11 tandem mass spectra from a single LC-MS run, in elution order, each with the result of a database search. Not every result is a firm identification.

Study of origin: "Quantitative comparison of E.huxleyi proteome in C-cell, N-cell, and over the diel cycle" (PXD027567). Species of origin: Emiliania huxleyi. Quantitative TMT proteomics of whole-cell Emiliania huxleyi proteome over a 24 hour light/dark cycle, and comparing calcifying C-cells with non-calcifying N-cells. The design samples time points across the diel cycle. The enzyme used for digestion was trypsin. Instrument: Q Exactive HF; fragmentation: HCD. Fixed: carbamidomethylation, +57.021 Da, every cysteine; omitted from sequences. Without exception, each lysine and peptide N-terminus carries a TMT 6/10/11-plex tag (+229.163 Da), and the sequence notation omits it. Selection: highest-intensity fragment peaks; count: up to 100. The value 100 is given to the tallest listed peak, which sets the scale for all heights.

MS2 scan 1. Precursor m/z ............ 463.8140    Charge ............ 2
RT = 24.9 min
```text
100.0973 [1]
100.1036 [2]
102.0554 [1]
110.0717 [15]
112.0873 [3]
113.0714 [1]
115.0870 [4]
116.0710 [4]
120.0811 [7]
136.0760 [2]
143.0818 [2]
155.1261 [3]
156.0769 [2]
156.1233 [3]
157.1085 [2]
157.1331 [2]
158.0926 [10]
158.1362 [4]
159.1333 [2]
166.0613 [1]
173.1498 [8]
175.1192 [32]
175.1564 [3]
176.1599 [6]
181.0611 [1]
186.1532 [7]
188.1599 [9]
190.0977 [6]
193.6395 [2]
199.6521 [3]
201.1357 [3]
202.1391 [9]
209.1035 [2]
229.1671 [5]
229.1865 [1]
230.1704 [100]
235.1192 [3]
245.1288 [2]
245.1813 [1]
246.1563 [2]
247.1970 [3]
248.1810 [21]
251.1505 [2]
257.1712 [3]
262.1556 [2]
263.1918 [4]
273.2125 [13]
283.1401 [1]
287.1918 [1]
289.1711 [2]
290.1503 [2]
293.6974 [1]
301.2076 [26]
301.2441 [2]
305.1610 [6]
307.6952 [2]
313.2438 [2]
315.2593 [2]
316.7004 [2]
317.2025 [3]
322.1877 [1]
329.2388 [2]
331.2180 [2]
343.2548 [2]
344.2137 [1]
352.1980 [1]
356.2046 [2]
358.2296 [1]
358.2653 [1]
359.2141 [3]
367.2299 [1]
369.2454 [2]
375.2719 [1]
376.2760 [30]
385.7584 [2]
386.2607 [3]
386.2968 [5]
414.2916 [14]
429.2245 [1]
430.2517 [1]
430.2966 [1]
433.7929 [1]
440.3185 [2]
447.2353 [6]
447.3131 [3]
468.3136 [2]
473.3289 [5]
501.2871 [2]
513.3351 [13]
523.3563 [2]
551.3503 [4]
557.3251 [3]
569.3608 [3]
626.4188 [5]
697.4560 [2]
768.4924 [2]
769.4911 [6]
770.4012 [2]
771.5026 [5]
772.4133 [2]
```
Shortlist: unknown

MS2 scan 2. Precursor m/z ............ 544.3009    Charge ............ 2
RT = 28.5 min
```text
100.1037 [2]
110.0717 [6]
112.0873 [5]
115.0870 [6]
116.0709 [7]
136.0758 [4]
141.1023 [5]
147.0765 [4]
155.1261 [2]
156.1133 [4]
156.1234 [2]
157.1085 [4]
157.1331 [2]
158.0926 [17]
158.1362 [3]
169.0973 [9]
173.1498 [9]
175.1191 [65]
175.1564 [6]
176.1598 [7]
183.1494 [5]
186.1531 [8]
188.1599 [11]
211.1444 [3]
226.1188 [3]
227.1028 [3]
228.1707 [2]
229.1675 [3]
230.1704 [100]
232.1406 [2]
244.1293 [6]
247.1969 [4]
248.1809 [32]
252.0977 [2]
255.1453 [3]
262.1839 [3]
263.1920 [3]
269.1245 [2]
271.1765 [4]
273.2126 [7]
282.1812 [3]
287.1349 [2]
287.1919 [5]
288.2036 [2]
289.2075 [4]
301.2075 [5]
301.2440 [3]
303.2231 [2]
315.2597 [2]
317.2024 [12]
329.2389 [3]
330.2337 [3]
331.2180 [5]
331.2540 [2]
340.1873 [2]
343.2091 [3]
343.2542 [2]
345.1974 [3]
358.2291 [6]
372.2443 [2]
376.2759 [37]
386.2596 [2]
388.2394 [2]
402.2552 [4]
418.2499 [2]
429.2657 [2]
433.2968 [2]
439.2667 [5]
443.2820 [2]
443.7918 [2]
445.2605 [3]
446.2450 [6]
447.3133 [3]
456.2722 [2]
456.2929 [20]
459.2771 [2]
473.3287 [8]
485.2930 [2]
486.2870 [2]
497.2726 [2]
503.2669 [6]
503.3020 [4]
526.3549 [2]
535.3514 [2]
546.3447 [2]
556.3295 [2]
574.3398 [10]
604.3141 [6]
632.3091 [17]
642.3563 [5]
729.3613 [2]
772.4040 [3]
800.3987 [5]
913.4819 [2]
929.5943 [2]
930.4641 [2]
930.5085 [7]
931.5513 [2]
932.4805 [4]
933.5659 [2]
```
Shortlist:
#1 SEGEPALR	0.90
Theoretical neutral mass: 1086.5872 Da
Explained intensity: 46%
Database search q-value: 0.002
Annotation:
mz,ion
175.1191,y_1
288.2036,y_2
456.2929,y_4
642.3563,y_6
317.2024,b_1
446.2450,b_2
503.2669,b_3
632.3091,b_4
729.3613,b_5
800.3987,b_6
913.4819,b_7
157.1085,y_1-H2O
158.0926,y_1-NH3
271.1765,y_2-NH3
439.2667,y_4-NH3
289.2075,a_1
418.2499,a_2
604.3141,a_4
772.4040,a_6
282.1812,int. PAL
112.0873,immonium R-NH3
230.1704,whole tag

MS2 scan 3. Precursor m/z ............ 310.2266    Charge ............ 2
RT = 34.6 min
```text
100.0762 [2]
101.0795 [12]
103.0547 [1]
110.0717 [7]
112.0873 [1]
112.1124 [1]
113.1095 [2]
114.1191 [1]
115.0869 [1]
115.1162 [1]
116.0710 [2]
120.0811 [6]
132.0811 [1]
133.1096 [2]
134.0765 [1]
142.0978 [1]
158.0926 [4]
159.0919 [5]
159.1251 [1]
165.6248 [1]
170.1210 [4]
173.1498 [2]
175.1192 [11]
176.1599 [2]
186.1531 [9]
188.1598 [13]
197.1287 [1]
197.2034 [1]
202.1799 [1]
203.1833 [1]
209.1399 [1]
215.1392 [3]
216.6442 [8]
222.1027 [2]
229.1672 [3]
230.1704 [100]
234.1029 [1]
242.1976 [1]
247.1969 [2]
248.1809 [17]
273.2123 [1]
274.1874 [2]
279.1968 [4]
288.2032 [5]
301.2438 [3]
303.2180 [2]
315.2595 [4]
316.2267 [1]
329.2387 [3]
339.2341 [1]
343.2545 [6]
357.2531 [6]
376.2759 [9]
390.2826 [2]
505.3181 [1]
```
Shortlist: none found

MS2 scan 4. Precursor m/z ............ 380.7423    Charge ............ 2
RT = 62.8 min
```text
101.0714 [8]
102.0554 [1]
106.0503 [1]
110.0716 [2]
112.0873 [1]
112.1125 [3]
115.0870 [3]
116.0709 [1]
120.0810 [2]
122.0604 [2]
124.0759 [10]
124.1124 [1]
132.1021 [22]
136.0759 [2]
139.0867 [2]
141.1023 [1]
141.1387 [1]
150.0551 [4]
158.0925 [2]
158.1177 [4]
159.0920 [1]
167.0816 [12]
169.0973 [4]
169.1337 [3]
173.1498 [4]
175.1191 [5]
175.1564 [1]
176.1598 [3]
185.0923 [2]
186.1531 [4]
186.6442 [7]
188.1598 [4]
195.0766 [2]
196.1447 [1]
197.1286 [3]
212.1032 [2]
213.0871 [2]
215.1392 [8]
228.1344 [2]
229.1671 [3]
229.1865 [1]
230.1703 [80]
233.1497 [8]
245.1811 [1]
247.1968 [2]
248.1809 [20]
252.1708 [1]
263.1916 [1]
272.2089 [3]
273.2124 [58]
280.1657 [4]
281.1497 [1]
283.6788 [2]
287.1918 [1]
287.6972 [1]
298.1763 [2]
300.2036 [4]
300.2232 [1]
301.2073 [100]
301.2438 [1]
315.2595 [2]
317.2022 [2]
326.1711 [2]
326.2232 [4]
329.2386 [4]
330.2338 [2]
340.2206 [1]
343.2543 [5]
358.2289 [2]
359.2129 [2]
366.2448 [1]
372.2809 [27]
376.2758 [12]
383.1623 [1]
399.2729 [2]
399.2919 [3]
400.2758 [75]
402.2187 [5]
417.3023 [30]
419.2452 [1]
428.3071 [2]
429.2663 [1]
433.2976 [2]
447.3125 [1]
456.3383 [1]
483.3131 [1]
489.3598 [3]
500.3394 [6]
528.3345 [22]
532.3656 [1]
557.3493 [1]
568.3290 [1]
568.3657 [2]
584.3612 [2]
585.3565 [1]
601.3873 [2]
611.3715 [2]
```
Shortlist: no confident match

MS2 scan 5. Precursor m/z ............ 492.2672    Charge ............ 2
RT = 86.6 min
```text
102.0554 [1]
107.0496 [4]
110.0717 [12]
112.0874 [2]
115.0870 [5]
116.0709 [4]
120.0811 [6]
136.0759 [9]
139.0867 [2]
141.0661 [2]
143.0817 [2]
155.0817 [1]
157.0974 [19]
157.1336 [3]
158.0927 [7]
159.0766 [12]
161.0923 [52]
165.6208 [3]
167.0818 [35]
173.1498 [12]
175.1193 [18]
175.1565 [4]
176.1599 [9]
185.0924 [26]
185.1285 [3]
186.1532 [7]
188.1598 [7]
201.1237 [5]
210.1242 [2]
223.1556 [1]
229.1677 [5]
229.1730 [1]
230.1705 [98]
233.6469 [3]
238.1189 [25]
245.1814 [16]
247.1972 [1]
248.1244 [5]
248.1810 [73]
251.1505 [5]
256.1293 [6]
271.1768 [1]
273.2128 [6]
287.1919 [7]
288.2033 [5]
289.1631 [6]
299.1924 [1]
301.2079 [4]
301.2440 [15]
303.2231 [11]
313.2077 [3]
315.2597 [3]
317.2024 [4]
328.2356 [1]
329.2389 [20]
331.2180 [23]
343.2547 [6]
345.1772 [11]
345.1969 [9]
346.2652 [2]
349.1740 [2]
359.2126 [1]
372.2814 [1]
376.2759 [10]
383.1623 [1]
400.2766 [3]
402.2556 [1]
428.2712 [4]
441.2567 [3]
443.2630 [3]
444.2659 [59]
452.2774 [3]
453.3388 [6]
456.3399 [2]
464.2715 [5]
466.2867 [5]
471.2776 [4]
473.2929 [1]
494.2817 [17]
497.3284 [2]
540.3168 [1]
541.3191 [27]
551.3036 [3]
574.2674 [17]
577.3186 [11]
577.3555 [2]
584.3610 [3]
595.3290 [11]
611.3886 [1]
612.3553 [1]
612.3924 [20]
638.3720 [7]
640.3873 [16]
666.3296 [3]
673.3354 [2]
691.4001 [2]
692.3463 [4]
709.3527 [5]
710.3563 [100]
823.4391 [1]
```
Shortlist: no reliable match

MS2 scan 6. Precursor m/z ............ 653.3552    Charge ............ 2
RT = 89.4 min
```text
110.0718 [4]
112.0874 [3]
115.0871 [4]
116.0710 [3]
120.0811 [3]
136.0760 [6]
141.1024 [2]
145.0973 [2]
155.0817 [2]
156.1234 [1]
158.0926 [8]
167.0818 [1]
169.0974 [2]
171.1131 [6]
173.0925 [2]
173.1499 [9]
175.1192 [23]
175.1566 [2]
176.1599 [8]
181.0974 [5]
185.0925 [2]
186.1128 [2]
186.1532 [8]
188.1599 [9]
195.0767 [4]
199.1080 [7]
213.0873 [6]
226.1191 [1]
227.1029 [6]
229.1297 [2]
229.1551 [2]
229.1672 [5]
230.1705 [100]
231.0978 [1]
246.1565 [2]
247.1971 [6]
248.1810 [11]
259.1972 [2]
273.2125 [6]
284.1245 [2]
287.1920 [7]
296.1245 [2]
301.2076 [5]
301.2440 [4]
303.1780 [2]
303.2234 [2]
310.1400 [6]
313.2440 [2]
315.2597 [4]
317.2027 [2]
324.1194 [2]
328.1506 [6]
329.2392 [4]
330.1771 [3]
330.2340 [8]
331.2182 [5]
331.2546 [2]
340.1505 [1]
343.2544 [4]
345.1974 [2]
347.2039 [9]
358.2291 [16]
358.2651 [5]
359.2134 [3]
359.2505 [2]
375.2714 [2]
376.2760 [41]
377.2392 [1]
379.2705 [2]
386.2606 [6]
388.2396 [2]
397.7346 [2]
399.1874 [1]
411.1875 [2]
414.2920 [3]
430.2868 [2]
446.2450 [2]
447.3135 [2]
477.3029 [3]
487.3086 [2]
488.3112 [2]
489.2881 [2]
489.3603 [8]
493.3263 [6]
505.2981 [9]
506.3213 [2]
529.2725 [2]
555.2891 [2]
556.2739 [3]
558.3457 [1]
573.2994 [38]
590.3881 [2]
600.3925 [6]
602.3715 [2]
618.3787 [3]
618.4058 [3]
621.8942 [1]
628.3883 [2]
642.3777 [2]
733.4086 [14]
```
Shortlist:
#1 QFLDPETAR	0.90
Theoretical neutral mass: 1304.6928 Da
Explained intensity: 46%
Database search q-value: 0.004
Annotation:
mz,ion
175.1192,y_1
246.1565,y_2
347.2039,y_3
573.2994,y_5
358.2291,b_1
505.2981,b_2
618.3787,b_3
733.4086,b_4
158.0926,y_1-NH3
229.1297,y_2-NH3
330.1771,y_3-NH3
555.2891,y_5-H2O
556.2739,y_5-NH3
330.2340,a_1
477.3029,a_2
590.3881,a_3
310.1400,int. PET-H2O
328.1506,int. PET
399.1874,int. PETA
112.0874,immonium R-NH3
120.0811,immonium F
230.1705,whole tag

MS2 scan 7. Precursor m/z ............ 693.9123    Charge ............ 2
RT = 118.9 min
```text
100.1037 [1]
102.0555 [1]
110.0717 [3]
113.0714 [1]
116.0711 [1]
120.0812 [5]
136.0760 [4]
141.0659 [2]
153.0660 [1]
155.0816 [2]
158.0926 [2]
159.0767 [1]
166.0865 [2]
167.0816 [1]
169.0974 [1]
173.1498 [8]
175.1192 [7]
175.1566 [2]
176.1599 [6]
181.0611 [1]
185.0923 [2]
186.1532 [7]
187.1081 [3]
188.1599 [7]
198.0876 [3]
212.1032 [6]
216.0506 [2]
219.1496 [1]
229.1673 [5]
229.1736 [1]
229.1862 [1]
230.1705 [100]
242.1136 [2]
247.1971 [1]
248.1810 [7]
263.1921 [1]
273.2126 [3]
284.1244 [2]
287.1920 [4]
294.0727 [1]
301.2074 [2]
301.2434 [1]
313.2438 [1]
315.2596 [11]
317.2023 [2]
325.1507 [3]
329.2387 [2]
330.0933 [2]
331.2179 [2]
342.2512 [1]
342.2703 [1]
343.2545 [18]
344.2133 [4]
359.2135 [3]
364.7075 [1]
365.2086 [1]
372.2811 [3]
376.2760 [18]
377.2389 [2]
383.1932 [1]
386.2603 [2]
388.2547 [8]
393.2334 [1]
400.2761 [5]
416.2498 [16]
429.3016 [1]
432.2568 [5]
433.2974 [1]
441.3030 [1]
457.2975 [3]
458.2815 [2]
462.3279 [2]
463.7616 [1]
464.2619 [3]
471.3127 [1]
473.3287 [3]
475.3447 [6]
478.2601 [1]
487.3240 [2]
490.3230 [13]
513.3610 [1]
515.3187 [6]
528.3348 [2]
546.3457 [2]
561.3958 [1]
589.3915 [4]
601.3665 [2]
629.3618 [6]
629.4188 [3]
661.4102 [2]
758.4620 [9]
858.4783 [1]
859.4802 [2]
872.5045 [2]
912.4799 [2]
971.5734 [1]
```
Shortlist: unidentified

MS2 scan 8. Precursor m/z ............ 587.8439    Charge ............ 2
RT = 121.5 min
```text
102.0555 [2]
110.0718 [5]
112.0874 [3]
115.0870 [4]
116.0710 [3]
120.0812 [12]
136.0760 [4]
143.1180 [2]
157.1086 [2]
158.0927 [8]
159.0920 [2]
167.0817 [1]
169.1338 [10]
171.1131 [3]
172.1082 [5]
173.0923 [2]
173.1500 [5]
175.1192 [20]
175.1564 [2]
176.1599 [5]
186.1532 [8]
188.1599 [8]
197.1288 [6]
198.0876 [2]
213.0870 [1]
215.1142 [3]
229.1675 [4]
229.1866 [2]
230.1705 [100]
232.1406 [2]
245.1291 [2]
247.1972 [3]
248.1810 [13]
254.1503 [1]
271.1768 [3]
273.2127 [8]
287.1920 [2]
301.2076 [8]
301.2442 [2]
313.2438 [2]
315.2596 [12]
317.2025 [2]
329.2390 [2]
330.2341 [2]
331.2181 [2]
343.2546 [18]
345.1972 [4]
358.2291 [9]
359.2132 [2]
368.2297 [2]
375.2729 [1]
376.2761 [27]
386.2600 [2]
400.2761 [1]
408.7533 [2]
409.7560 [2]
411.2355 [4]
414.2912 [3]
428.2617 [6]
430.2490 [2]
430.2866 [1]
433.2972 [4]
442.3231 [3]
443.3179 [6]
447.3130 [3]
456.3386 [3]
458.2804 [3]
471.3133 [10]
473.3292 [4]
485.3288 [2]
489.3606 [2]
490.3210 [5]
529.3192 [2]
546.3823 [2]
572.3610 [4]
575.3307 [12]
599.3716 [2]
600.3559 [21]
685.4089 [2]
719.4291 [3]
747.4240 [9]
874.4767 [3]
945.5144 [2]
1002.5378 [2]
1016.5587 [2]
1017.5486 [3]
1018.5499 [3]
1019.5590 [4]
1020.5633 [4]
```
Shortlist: no reliable match

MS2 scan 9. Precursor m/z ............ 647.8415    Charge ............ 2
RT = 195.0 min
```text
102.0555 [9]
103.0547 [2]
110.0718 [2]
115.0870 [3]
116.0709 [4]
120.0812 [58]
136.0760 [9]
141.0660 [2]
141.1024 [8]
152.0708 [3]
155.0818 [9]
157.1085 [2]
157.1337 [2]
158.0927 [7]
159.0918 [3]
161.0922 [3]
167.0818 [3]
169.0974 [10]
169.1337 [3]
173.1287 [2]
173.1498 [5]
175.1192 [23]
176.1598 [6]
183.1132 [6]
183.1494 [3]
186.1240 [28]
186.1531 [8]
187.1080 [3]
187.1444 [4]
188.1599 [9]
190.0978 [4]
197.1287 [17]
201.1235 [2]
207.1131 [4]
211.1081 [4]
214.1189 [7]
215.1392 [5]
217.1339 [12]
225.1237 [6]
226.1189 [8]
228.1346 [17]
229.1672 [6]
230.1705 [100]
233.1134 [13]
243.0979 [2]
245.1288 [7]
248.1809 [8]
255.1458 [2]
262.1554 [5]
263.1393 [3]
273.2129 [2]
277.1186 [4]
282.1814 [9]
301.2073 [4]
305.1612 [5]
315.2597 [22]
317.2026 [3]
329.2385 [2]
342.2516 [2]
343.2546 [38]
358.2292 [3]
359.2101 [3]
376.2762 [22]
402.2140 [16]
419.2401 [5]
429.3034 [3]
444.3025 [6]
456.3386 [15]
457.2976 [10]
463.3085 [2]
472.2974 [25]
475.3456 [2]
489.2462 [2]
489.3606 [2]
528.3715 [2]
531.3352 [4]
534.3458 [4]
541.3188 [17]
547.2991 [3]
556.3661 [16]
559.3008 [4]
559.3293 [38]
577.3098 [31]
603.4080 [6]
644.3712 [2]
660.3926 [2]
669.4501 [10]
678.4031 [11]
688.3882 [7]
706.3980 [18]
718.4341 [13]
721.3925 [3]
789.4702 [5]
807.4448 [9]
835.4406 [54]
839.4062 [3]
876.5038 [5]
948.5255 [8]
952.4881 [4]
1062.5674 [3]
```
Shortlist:
#1 LESFELNVD	0.85
Theoretical neutral mass: 1293.6655 Da
Explained intensity: 46%
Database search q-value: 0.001
Annotation:
mz,ion
233.1134,y_2
343.2546,b_1
472.2974,b_2
559.3293,b_3
706.3980,b_4
835.4406,b_5
948.5255,b_6
1062.5674,b_7
541.3188,b_3-H2O
688.3882,b_4-H2O
315.2597,a_1
444.3025,a_2
531.3352,a_3
678.4031,a_4
807.4448,a_5
102.0555,immonium E
120.0812,immonium F
230.1705,whole tag

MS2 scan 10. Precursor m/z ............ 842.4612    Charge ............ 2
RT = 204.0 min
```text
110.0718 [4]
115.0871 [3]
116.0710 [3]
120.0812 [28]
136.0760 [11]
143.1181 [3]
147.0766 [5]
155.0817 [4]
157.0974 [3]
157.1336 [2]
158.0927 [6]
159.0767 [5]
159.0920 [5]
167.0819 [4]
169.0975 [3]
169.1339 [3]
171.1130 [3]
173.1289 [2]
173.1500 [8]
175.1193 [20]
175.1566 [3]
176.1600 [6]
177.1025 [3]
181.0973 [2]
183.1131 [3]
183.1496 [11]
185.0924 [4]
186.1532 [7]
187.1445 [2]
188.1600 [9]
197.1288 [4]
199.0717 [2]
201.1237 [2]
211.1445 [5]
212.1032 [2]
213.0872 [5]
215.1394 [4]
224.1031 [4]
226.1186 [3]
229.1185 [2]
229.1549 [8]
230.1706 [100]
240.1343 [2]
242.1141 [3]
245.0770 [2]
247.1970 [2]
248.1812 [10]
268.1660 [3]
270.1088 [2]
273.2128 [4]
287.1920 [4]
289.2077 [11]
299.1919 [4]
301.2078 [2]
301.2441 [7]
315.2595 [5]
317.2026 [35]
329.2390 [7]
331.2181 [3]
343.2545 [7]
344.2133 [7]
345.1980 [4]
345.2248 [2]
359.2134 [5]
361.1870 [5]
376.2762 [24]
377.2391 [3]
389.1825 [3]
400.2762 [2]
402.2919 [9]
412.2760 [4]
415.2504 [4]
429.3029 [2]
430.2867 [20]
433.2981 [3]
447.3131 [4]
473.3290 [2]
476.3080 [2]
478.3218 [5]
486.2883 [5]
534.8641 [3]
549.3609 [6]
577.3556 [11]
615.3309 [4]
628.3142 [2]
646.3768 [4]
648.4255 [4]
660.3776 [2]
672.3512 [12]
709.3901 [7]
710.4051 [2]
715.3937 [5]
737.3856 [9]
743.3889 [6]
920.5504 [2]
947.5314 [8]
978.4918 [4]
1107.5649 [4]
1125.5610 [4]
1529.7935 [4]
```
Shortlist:
#1 SLFCPSGFITGIR	0.95
Theoretical neutral mass: 1682.9017 Da
Explained intensity: 46%
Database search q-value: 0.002
Protein: SAM domain-containing protein (EMIHUDRAFT_431858, R1G1I5)
Annotation:
mz,ion
175.1193,y_1
345.2248,y_3
947.5314,y_9
1107.5649,y_10
317.2026,b_1
430.2867,b_2
577.3556,b_3
737.3856,b_4
978.4918,b_7
1125.5610,b_8
158.0927,y_1-NH3
412.2760,b_2-H2O
289.2077,a_1
402.2919,a_2
549.3609,a_3
709.3901,a_4
224.1031,int. PSG-H2O
242.1141,int. PSG
389.1825,int. PSGF
120.0812,immonium F
230.1706,whole tag

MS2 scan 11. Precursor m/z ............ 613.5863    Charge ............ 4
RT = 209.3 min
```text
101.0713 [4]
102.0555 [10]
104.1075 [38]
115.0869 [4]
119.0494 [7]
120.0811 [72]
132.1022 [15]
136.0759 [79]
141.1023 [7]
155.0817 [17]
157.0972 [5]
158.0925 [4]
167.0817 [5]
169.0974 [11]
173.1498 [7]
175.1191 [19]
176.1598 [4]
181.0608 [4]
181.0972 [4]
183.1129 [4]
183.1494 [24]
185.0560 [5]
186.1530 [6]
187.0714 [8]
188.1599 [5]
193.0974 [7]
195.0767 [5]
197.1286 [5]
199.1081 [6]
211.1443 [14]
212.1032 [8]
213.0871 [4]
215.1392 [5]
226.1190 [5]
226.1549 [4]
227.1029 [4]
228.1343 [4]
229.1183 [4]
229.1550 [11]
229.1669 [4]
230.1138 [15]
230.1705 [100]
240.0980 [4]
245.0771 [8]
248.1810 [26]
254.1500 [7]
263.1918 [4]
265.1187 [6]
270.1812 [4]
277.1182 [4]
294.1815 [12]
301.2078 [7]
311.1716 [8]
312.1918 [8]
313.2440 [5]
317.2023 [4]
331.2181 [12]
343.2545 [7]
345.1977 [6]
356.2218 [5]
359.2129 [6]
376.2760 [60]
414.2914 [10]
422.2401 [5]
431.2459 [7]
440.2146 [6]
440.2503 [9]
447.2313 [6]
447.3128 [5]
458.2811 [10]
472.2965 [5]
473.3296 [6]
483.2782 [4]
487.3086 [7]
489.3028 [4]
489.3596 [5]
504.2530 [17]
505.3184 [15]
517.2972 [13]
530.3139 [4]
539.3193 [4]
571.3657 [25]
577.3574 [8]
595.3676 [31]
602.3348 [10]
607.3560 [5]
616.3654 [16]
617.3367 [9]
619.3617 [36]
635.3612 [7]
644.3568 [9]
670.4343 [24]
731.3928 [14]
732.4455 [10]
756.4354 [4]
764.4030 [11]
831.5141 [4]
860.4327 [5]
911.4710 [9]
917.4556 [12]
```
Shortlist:
#1 TWVDEGYTPLTQVINEK	0.99
Theoretical neutral mass: 2450.3099 Da
Explained intensity: 38%
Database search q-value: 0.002
Annotation:
mz,ion
376.2760,y_1
505.3184,y_2
619.3617,y_3
732.4455,y_4
831.5141,y_5
331.2181,b_1
517.2972,b_2
616.3654,b_3
731.3928,b_4
860.4327,b_5
917.4556,b_6
487.3086,y_2-H2O
602.3348,y_3-NH3
489.3028,a_2
294.1815,int. TPL-H2O
312.1918,int. TPL
440.2503,int. PLTQ
539.3193,int. PLTQV
101.0713,immonium Q
102.0555,immonium E
136.0759,immonium Y
230.1705,whole tag